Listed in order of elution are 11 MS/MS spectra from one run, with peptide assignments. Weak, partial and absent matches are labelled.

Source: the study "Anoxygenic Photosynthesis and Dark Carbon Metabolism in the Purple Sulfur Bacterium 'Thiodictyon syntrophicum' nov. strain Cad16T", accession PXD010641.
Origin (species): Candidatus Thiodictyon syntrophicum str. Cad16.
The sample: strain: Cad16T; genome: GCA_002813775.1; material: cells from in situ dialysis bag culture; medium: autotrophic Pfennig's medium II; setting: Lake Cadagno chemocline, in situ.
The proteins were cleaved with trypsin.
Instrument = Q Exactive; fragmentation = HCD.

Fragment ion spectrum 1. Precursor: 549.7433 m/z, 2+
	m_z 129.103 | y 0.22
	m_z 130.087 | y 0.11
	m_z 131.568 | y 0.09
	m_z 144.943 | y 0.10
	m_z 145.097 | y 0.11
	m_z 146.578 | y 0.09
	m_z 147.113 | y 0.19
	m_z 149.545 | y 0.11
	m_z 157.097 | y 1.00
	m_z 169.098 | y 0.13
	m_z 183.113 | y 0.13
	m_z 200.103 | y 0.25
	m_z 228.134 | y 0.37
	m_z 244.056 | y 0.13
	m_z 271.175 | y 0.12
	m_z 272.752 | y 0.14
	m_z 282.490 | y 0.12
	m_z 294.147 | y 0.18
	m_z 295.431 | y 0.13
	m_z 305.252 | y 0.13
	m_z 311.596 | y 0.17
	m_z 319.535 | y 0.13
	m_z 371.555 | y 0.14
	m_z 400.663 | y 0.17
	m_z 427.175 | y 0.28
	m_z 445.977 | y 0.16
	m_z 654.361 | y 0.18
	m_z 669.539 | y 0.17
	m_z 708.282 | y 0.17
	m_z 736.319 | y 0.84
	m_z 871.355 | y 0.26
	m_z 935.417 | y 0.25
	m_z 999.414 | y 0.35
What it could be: {"VGAATEM(+15.99)EM(+15.99)K": "very strong"}
Elemental formula: C43H75N11O18S2
Explained intensity: 63%
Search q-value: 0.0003
Protein: Chaperonin GroEL (groEL, A0A2K8UEQ2)
Protein's organism: Candidatus Thiodictyon
Order taken from the database: T5-E8
Assignments:
mz,ion
129.103,a2
130.087,y1-NH3
147.113,y1
157.097,b2
200.103,int. GAA
228.134,b3
294.147,y2
400.663,y6²⁺
427.175,y7-H2O²⁺
736.319,y6-CH4SO
871.355,y7
935.417,y9-CH4SO
999.414,y9

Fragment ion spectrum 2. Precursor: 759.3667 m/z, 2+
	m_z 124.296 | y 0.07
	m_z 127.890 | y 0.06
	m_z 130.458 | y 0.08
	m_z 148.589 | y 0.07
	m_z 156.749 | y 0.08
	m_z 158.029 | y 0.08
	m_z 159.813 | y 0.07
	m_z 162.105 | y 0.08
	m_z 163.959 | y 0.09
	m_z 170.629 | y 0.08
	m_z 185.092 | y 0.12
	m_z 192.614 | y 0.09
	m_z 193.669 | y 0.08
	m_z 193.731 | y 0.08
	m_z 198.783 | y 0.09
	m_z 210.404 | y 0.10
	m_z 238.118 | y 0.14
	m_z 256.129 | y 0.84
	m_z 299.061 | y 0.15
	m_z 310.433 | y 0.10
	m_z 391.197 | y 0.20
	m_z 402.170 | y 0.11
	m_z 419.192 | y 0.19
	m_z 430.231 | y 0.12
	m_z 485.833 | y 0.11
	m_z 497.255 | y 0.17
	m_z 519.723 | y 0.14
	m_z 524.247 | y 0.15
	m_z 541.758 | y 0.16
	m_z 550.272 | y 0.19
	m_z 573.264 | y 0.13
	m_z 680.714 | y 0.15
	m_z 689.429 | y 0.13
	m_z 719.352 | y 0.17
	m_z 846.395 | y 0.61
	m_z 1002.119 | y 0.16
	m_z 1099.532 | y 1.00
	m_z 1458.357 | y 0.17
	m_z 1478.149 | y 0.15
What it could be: {"SPAYPGVPHDQGHR": "strong"}
Elemental formula: C66H96N22O20
Explained intensity: 56%
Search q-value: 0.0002
Protein: Reaction center protein M chain (THSYN_31130, A0A2K8UIS0)
Protein's organism: Candidatus Thiodictyon
Order taken from the database: S1-P2, P5-G6, P8-D10, Q11-R14
Assignments:
mz,ion
185.092,b2
238.118,b3-H2O
256.129,b3
391.197,a4
419.192,b4
497.255,y4
541.758,y10-NH3²⁺
550.272,y10²⁺
573.264,b6
846.395,y7
1099.532,y10

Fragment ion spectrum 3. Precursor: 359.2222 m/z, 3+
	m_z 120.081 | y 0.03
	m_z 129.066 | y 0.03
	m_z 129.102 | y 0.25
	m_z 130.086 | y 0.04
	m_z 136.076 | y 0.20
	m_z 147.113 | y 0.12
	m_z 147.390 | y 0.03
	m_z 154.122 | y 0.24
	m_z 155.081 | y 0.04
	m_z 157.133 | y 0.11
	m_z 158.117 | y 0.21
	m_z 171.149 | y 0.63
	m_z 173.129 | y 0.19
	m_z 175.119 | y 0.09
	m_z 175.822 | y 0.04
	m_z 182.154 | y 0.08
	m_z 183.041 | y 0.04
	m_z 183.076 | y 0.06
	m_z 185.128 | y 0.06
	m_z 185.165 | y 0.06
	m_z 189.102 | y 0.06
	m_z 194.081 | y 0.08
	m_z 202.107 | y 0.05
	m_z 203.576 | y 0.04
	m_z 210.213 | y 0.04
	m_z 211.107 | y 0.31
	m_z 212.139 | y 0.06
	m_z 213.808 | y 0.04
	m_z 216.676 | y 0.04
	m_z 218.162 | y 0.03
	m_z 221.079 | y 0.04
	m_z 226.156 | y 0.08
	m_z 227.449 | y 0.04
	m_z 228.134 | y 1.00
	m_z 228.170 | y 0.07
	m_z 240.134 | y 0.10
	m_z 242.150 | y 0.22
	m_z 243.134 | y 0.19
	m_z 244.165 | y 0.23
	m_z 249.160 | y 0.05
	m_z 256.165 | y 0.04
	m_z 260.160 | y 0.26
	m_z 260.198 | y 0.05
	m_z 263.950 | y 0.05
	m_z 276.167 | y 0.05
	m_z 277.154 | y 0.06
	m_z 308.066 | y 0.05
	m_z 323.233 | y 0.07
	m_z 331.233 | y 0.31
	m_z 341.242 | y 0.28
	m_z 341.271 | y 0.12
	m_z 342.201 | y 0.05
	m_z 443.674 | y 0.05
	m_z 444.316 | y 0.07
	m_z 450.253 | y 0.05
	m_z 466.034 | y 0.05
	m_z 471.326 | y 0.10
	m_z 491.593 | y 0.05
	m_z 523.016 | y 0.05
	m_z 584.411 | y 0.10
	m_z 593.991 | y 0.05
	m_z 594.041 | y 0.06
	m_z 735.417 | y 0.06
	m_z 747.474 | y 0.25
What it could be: {"AGSIYIVKPK": "strong"}
Elemental formula: C51H86N12O13
Explained intensity: 18%
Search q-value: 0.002
Protein: Malate synthase G (glcB, A0A2K8U9G9)
Protein's organism: Candidatus Thiodictyon
Order taken from the database: A1-G2, S3-I4, V7-K8
Assignments:
mz,ion
129.066,b2
129.102,y1-H2O
130.086,y1-NH3
136.076,Imm-Y
147.113,y1
226.156,y2-H2O
244.165,y2
471.326,y4
584.411,y5
747.474,y6

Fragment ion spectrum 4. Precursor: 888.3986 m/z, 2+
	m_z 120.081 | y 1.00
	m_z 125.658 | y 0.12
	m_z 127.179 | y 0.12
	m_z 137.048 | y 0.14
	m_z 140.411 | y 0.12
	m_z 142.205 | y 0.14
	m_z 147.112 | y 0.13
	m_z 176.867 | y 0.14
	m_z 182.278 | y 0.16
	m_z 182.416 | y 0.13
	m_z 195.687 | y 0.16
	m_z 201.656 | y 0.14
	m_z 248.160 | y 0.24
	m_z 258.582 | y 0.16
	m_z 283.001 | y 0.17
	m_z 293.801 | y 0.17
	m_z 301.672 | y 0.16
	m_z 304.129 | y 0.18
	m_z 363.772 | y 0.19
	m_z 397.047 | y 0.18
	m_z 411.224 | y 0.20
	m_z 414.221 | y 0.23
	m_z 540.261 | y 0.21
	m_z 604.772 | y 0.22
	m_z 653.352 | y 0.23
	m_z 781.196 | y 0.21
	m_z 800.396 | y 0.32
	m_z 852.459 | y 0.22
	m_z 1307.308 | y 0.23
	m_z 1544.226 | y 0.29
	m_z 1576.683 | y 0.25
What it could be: {"AAFGNSGGDAQM(+15.99)LEYTK": "strong"}
Elemental formula: C75H114N20O28S
Explained intensity: 36%
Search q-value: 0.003
Protein: HAD family hydrolase (THSYN_18010, A0A2K8UAN8)
Protein's organism: Candidatus Thiodictyon
Order taken from the database: A1-Q11
Assignments:
mz,ion
120.081,Imm-F
147.112,y1
248.160,y2
411.224,y3
540.261,y4
653.352,y5
800.396,y6

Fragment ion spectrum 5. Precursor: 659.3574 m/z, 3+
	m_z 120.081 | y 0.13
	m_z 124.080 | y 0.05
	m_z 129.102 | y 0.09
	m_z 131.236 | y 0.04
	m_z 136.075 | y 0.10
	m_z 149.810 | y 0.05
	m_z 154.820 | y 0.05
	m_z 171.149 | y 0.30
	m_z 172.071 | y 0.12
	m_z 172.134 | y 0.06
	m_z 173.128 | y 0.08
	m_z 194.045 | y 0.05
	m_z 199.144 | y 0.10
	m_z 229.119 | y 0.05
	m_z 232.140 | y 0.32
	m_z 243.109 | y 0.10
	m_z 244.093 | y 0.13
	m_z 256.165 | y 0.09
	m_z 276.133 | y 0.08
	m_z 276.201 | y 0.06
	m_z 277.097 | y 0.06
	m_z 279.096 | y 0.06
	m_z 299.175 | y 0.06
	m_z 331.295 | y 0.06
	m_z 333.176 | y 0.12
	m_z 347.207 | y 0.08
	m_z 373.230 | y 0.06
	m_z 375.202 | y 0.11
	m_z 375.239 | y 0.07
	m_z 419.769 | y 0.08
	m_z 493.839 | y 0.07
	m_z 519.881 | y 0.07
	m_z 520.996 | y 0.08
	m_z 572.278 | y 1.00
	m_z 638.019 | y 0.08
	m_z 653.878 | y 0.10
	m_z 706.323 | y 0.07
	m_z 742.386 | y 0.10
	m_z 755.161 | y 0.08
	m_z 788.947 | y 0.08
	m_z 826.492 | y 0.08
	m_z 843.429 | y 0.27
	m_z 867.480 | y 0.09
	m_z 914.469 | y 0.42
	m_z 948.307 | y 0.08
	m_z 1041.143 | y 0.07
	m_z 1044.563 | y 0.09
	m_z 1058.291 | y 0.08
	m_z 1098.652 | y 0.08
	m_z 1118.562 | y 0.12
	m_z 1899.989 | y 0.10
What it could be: {"NGAGTPTAHANLAQILIGEK": "strong"}
Elemental formula: C85H142N26O28
Explained intensity: 12%
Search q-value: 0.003
Protein: Uncharacterized protein (THSYN_08175, A0A2K8U5Q7)
Protein's organism: Candidatus Thiodictyon
Order taken from the database: N1-G2, G4-A8, H9-A10, N11-I17, G18-K20
Assignments:
mz,ion
129.102,y1-H2O
172.071,b2
243.109,b3
333.176,y3
653.878,y12²⁺
867.480,y17²⁺
1098.652,y10

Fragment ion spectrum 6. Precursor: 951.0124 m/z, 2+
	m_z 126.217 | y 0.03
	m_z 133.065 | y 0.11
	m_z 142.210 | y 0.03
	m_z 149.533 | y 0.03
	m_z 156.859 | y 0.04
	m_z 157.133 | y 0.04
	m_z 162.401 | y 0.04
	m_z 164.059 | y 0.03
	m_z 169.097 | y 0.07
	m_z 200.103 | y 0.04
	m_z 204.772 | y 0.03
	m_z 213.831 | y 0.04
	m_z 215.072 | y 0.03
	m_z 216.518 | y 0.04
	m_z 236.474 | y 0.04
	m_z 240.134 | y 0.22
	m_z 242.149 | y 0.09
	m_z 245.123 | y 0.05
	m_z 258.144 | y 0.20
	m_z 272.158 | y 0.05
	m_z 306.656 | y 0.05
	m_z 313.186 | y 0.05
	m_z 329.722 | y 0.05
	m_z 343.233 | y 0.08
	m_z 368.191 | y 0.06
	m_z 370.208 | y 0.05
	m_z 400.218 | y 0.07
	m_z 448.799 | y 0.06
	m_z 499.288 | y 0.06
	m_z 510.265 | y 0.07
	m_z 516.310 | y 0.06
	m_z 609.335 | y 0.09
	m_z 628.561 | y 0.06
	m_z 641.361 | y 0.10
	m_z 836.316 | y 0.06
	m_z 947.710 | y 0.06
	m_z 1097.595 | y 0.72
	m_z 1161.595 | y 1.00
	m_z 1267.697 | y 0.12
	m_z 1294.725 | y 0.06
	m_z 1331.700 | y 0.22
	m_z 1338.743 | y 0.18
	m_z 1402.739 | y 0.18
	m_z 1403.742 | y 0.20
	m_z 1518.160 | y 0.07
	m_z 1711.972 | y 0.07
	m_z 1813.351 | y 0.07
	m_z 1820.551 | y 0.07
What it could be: {"VSAIQAGLPIESVAM(+15.99)GVSR": "weak"}
Assignments:
mz,ion
169.097,b2-H2O
240.134,b3-H2O
242.149,int. AGL
245.123,y2-NH3
258.144,b3
313.186,int. AIQ
370.208,int. IQAG
400.218,int. SAIQ
499.288,b5
609.335,b7-H2O
1097.595,y11-CH4SO
1161.595,y11
1267.697,y13-CH4SO
1331.700,y13
1338.743,y14-CH4SO
1402.739,y14
1403.742,y14+i

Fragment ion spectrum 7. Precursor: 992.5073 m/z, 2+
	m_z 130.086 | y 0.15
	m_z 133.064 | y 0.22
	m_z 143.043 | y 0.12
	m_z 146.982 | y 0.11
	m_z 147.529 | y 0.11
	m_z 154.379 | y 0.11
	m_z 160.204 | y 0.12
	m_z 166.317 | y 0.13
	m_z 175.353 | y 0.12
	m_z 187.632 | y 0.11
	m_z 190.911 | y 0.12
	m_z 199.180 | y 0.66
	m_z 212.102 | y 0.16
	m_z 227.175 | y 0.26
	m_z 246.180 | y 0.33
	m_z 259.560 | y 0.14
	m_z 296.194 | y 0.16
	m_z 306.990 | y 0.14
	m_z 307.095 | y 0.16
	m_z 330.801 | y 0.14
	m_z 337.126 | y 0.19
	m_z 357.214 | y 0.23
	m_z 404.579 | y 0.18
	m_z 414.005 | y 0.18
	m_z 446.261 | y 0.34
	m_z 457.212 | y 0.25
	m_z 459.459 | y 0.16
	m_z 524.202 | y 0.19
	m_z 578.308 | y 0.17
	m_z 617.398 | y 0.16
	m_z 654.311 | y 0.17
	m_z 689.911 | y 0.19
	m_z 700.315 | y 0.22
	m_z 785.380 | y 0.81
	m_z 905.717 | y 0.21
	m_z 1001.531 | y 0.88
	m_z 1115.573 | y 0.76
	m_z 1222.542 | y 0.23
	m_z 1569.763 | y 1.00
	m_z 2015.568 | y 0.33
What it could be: {"IISTPNQDNPLMDVAEVK": "strong"}
Elemental formula: C85H142N22O30S
Explained intensity: 57%
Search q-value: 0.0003
Protein: Superoxide dismutase (THSYN_20405, A0A2K8UBW3)
Protein's organism: Candidatus Thiodictyon
Order taken from the database: S3-T4, P5-D8, P10-V14, A15-E16, V17-K18
Assignments:
mz,ion
130.086,y1-NH3
199.180,a2
212.102,int. PN
227.175,b2
246.180,y2
296.194,b3-H2O
357.214,y3-H2O
446.261,y4
457.212,int. PLMD
785.380,y14²⁺
1001.531,y9
1115.573,y10
1569.763,y14

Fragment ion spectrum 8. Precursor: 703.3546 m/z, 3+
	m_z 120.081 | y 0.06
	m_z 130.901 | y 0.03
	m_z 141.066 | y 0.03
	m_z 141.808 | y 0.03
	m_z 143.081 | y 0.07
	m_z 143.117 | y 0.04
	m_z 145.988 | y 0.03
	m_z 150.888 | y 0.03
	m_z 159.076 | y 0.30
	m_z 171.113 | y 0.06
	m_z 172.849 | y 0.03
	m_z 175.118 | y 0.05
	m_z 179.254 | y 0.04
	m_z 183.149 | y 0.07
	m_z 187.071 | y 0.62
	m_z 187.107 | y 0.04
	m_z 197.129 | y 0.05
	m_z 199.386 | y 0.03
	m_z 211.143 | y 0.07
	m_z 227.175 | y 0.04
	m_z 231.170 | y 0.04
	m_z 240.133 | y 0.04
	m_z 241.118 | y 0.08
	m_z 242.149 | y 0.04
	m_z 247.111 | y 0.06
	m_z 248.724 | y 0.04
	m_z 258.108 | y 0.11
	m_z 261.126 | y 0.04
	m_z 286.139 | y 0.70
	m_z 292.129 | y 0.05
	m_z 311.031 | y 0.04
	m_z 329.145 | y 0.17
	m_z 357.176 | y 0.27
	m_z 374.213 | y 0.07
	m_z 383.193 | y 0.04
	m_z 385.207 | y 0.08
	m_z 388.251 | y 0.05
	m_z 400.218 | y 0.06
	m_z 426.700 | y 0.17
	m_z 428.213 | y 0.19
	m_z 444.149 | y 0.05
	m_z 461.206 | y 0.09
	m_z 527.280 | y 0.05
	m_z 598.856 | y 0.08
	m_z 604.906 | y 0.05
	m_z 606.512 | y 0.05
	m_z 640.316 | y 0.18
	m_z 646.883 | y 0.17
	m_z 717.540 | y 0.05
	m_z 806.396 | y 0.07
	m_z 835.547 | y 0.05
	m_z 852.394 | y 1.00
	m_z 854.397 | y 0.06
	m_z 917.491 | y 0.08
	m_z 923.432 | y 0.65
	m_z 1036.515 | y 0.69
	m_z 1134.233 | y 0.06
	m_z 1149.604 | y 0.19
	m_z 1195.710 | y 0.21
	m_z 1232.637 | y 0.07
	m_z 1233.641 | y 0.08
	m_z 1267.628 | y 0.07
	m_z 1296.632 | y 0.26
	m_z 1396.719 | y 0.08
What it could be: {"DAVAAADVVM(+15.99)ILAPDEHQAR": "very strong"}
Elemental formula: C89H146N26O31S
Explained intensity: 75%
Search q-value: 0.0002
Protein: Ketol-acid reductoisomerase (NADP(+)) (ilvC, A0A2K8UEJ0)
Protein's organism: Candidatus Thiodictyon
Order taken from the database: D1-A2, A6-V9, P14-D15, E16-H17, Q18-A19
Assignments:
mz,ion
143.081,int. AA
143.117,int. AV-CO
159.076,a2
171.113,int. AV
175.118,y1
187.071,b2
227.175,int. IL
242.149,int. AVA
247.111,int. VM(+15.99)
258.108,int. AAD
261.126,int. M(+15.99)I
286.139,b3
329.145,int. AAAD
357.176,b4
374.213,y3
385.207,int. ADVV
400.218,a5
426.700,y7²⁺
428.213,b5
461.206,int. DVVM(+15.99)
640.316,y5
852.394,y7
923.432,y8
1036.515,y9
1149.604,y10
1232.637,y11-CH4SO
1233.641,y11-CH4SO+i
1296.632,y11

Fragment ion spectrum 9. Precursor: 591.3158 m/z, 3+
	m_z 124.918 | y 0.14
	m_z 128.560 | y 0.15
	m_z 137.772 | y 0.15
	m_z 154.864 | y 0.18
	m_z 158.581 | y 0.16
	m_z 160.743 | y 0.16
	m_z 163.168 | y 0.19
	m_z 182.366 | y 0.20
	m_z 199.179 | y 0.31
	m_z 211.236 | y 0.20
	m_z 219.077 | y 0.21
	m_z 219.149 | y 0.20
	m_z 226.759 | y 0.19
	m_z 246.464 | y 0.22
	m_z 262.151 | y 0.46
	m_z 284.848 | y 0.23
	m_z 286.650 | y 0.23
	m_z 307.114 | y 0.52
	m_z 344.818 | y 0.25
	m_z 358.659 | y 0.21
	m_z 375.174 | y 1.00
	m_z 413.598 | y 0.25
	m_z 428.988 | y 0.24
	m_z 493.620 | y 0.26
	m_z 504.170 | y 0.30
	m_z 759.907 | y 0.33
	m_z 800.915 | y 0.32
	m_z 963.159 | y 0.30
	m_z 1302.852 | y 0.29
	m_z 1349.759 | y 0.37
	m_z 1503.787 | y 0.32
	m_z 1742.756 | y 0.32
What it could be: no reliable match

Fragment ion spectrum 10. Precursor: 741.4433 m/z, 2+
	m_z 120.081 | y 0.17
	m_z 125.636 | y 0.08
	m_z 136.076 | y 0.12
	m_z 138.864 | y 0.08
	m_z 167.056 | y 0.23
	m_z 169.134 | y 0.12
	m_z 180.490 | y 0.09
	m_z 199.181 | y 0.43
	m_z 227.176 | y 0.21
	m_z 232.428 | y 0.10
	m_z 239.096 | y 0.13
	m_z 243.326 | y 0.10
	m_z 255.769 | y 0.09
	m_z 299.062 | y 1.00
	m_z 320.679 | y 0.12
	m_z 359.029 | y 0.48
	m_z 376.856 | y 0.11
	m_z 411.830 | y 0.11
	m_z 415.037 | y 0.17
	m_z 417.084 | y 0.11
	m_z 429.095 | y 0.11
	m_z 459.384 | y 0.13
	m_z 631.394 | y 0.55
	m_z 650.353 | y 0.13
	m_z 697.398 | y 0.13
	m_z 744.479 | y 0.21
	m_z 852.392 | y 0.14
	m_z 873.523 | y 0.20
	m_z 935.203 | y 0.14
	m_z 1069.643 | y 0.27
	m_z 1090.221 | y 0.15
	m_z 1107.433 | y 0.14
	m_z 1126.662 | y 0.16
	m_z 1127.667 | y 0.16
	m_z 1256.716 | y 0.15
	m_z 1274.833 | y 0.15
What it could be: {"LIEGPVEIPFVIR": "strong"}
Elemental formula: C71H116N16O18
Explained intensity: 34%
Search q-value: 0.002
Protein: SAM-dependent methyltransferase (THSYN_12190, A0A2K8U7W7)
Protein's organism: Candidatus Thiodictyon
Order taken from the database: P5-V6, P9-R13
Assignments:
mz,ion
120.081,Imm-F
199.181,a2
227.176,b2
631.394,y5
744.479,y6
873.523,y7
1069.643,y9
1126.662,y10
1127.667,y10+i

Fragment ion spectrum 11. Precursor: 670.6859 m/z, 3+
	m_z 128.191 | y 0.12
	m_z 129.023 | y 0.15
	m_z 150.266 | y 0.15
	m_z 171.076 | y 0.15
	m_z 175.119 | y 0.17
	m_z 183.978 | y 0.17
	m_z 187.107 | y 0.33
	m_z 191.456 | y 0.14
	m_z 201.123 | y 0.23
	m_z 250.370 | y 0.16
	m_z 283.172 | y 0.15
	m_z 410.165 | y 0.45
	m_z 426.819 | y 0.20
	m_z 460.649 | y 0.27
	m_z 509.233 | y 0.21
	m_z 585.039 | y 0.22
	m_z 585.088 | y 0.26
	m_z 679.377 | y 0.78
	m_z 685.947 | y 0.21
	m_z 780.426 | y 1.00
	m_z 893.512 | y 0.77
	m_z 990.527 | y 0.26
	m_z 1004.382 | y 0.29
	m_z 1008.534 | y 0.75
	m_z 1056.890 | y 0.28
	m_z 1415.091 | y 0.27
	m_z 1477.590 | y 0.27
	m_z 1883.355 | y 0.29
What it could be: {"ETGGTVVSSALDLTYEVLR": "strong"}
Elemental formula: C87H144N22O32
Explained intensity: 49%
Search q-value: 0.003
Protein: UPF0229 protein THSYN_07030 (THSYN_07030, A0A2K8UGS8)
Protein's organism: Candidatus Thiodictyon
Order taken from the database: E1-L11, Y15-L18
Assignments:
mz,ion
175.119,y1
187.107,int. VS
201.123,int. TV
679.377,y5
780.426,y6
893.512,y7
990.527,y8-H2O
1008.534,y8